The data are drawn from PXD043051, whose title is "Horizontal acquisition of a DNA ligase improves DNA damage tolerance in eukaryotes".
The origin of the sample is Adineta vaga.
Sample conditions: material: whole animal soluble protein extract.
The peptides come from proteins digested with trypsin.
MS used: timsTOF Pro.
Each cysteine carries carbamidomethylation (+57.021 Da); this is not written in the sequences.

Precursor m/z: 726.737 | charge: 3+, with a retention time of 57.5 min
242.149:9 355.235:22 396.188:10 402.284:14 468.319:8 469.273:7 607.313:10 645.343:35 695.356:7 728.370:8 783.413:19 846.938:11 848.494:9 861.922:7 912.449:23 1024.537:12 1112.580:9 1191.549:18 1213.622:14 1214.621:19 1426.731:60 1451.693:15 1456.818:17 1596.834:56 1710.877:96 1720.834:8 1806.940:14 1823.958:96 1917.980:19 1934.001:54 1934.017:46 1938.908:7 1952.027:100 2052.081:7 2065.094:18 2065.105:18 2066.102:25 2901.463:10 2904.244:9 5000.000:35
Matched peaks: 402.28: y(3) +VRK | 783.41: y(6) +HED | 912.45: y(7) +E | 1112.58: y(9) +SL | 1213.62: y(10) +T | 607.31: y(10)^2 | 1426.73: y(12) +NV | 1596.83: y(14) +GI | 1710.88: y(15) +N | 1823.96: y(16) +I | 1952.03: y(17) +Q | 2065.11: y(18) +L | 355.24: b(3) +ILQ | 468.32: b(4) +I | 846.94: y(15)-H2O^2 | 1806.94: y(16)-NH3 | 1934.00: y(17)-H2O | 1024.54: y(18)-NH3^2 | 848.49: b(8)-H2O | 242.15: int LQ | 1214.62: y(10)+i | 2066.10: y(18)+i
Suggested sequence: ILQINGINVTSLEHEDVRK (99%)
Matched intensity: 71%
Backbone bonds with an ion: 11 of 18
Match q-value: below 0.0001
Order taken from the database: G6-I7, N8-V9, S11-L12, H14-D16, V17-K19